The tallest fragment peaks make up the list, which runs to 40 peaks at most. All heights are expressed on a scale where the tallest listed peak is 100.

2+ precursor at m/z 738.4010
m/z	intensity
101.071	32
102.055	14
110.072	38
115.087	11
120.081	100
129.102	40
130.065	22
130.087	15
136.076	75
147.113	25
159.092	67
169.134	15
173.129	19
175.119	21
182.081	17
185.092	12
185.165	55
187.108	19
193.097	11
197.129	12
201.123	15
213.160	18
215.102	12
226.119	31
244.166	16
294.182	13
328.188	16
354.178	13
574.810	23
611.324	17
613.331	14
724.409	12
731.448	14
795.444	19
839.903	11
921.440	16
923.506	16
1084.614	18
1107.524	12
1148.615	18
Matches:
#1 IVDPQQALGM[Oxidation]LFK (confident)
Modifications: oxidation on M10
Theoretical neutral mass: 1474.7854 Da
Explained intensity: 49%
Bonds covered: 8 of 12
Precursor neutral mass: 1474.787 Da
Order not shown by the fragments: I1-V2, P4-Q5, G9-L11
Labelled peaks: 101.071 (immonium Q), 120.081 (immonium F), 129.102 (y1-H2O), 130.087 (y1-NH3), 147.113 (y1), 185.165 (a2), 213.160 (b2), 294.182 (y2), 328.188 (b3), 354.178 (internal-PQQ), 574.810 (y10^2), 611.324 (y5), 724.409 (y6), 731.448 (y7-CH4SO), 795.444 (y7), 923.506 (y8), 1084.614 (y10-CH4SO), 1148.615 (y10)

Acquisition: Species of origin: Drosophila melanogaster. Digestion protease: trypsin. Instrument = Q Exactive; fragmentation = HCD.